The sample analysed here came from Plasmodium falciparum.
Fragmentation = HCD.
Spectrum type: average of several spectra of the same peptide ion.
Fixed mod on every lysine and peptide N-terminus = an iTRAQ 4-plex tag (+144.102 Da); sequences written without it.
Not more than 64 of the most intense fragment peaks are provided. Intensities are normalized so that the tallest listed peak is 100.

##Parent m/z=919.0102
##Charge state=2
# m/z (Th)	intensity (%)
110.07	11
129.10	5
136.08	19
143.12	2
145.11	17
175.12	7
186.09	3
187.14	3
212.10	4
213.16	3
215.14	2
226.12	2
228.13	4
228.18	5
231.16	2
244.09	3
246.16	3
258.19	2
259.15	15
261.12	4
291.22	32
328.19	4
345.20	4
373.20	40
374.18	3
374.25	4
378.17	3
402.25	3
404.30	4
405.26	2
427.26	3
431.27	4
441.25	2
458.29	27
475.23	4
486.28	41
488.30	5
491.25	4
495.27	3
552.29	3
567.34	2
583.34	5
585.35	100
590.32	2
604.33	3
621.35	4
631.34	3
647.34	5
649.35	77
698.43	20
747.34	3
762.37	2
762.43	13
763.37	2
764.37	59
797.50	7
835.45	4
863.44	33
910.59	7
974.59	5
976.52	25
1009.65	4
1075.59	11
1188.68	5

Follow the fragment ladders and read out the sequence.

A neutral mass of 1836.006 Da follows from the precursor at m/z 919.0102 with charge 2+.

y ions: C-terminus first, starting mass water plus a proton (19.018):
y1 291.22: +272.20 = K(+144.10)
y3 495.27: +204.05 = possibly C + T, or G + M(+15.99)
y4 552.29: +57.02 = G
y6 762.43: +210.14 = possibly L/I + P
y8 974.59: +212.16 = possibly L/I + V
The gap from the last y ion to the whole peptide (MH+) is 862.42, which corresponds to an unassigned stretch

b series, N-terminal residue first, counted from a proton (1.007):
b1 259.15: +258.14 = N with the terminal +144.10
b2 373.20: +114.05 = N
b3 486.28: +113.08 = L/I
b4 649.35: +163.07 = Y
b5 764.37: +115.02 = D
b6 863.44: +99.07 = V
b7 976.52: +113.08 = L/I
b8 1075.59: +99.07 = V
b9 1188.68: +113.09 = L/I

Joining the ladders at b 1188.68 and y 552.29: 97.05 = P

Together the steps give NNLYDVLVLPG<204.05>K, with each open stretch written as its mass. L stands for leucine or isoleucine, which have the same mass.

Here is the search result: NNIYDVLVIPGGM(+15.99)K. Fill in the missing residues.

GM(+15.99) accounts for the 204.05 gap (calc. 204.057).
Its calculated mass is 1836.006 Da, and the precursor gives 1836.006.

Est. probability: 99%
Fragment ions:
136.08	Imm-Y
145.11	whole tag
212.10	int. PGG
213.16	int. VL
228.13	int. NI
231.16	a1
259.15	b1
291.22	y1
328.19	int. DVL
345.20	a2
373.20	b2
374.25	y2-64
378.17	int. YDV
427.26	int. DVLV
431.27	y3-64
458.29	a3
486.28	b3
488.30	y4-64
491.25	int. IYDV
495.27	y3
552.29	y4
585.35	y5-64
621.35	a4
631.34	b4-18
649.35	b4
698.43	y6-64
747.34	b5-17
762.43	y6
764.37	b5
797.50	y7-64
835.45	a6
863.44	b6
910.59	y8-64
974.59	y8
976.52	b7
1009.65	y9-64
1075.59	b8
1188.68	b9